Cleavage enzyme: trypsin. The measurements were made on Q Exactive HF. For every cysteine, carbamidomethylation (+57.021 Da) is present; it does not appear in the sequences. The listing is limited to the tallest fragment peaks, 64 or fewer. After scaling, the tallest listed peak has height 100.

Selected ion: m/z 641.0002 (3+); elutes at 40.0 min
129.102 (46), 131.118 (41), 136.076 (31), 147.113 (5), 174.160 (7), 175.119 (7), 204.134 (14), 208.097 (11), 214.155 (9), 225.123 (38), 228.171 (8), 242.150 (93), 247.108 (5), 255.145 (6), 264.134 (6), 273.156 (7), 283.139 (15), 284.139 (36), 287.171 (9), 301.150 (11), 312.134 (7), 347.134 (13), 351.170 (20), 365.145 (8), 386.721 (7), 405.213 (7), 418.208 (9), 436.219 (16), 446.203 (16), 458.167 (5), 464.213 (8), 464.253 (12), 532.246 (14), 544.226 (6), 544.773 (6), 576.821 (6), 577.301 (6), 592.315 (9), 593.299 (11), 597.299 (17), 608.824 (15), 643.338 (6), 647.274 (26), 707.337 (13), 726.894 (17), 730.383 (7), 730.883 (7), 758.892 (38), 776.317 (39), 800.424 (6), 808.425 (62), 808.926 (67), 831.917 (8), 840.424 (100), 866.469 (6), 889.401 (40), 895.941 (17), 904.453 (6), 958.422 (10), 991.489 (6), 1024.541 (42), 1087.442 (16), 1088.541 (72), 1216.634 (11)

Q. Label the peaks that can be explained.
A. {"y16²⁺": 840.424, "b2": 242.150, "y10": 1088.541, "y16-CH4SO²⁺+i": 808.926, "y16-CH4SO²⁺": 808.425, "y1-H2O": 129.102, "y10-CH4SO": 1024.541, "y15²⁺": 758.892, "b2-NH3": 225.123, "Imm-Y": 136.076, "y3": 351.170, "y15-CH4SO²⁺": 726.894, "y17-NH3²⁺": 895.941, "y11²⁺": 608.824, "int. PAN": 283.139, "y2": 204.134, "y6": 707.337, "y4": 464.253, "y11": 1216.634, "y5": 593.299, "int. GGSV": 301.150, "y3-CH4SO": 287.171, "a2": 214.155, "y16-NH3²⁺": 831.917, "int. VK": 228.171, "int. YGGS": 365.145, "b3": 405.213, "y14²⁺+i": 730.883, "y14²⁺": 730.383, "y17²⁺": 904.453, "y11-CH4SO²⁺": 576.821, "y9": 991.489, "y10²⁺": 544.773, "y6-CH4SO": 643.338, "y1": 147.113}

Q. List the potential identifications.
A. IQYGGSVKPANVNELM[Oxidation]GK (confidence 0.99)